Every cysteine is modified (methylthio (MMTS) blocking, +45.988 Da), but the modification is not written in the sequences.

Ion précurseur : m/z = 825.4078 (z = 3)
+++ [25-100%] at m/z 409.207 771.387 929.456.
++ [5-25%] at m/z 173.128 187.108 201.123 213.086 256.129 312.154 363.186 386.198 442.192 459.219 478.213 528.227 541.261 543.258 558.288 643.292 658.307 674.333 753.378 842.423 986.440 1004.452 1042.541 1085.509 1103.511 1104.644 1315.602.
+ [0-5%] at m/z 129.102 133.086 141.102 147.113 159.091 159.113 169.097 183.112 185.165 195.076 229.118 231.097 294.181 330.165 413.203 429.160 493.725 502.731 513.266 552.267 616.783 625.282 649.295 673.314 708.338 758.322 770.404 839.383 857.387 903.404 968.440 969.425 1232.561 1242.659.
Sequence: VSSANVDTETVETVISAPPVN[+0.9840]SEK [99%]
Mods: deamidation on N21
Molecular formula: C104H172N26O43
Calculated mass: 2473.2072 Da
Precursor error: -2.3 ppm
Share of listed intensity explained: 81%
Backbone bonds with an ion: 16 of 23
Neutral mass: 2473.202 Da
Residues whose order the peaks leave open: V1-S2, S3-N5, T8-E9, T13-V14, P19-V20, S22-E23
Fragment matches: 147.113 = y1; 363.186 = y3; 478.213 = y4; 674.333 = y6; 771.387 = y7; 386.198 = y7(2+); 842.423 = y8; 929.456 = y9; 1042.541 = y10; 1242.659 = y12; 187.108 = b2; 459.219 = b5; 558.288 = b6; 673.314 = b7; 903.404 = b9; 1004.452 = b10; 1103.511 = b11; 1232.561 = b12; 129.102 = y1-H2O; 231.097 = y4-NH3(2+); 753.378 = y7-H2O; 413.203 = y8-NH3(2+); 169.097 = b2-H2O; 256.129 = b3-H2O; 442.192 = b5-NH3; 541.261 = b6-NH3; 986.440 = b10-H2O; 1085.509 = b11-H2O; 1315.602 = b13-H2O; 159.113 = a2; 173.128 = internal TV-CO; 183.112 = internal TV-H2O; 201.123 = internal TV; 229.118 = internal VE; 294.181 = internal PPV; 312.154 = internal PVN[+0.9840]; 330.165 = internal ETV; 409.207 = internal PPVN[+0.9840]; 528.227 = internal PVN[+0.9840]SE; 625.282 = internal PPVN[+0.9840]SE

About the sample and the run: Origin (species): Marchantia polymorpha. The peptides come from proteins digested with trypsin. Setup: Orbitrap Exploris 480, HCD.